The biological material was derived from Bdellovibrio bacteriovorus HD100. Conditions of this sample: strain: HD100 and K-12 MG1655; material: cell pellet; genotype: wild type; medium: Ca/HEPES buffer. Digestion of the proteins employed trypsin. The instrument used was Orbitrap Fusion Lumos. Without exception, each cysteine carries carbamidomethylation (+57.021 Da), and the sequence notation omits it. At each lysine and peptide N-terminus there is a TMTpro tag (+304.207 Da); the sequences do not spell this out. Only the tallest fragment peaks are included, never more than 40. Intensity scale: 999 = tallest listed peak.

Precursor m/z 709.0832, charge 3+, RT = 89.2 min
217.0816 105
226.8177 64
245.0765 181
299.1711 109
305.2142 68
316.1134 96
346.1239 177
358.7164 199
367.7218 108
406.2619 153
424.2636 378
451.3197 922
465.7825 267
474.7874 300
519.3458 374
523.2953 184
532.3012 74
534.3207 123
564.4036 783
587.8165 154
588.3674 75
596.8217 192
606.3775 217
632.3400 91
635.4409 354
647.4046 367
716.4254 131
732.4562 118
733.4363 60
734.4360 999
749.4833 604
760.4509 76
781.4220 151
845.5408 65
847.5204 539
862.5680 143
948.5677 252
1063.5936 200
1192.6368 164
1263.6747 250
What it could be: {"TISQLTDEAINALK": "strong, 90%", "TLSQLTDEAINALK": "very weak, 5%"}
The sequence fits with Ile and with Leu.
PTMs: only the fixed ones
Calculated mass: 2124.2287 Da
Mass error: -0.5 ppm
Source protein: Uncharacterized protein (Bd0790, Q6MPQ7)
Position in protein: 98-111
Neutral mass: 2124.228 Da
Residues the ladder does not order: none
Identified fragments, assuming the first: 217.0816 [internal TD], 245.0765 [internal DE], 299.1711 [internal AIN], 305.2142 [tag ion], 316.1134 [internal DEA], 346.1239 [internal TDE], 406.2619 [b1], 451.3197 [y1], 519.3458 [b2], 564.4036 [y2], 588.3674 [b3-H2O], 606.3775 [b3], 635.4409 [y3], 716.4254 [b4-H2O], 732.4562 [y4-NH3], 734.4360 [b4], 749.4833 [y4], 845.5408 [y5-NH3], 847.5204 [b5], 862.5680 [y5], 948.5677 [b6], 1063.5936 [b7], 1192.6368 [b8], 1263.6747 [b9]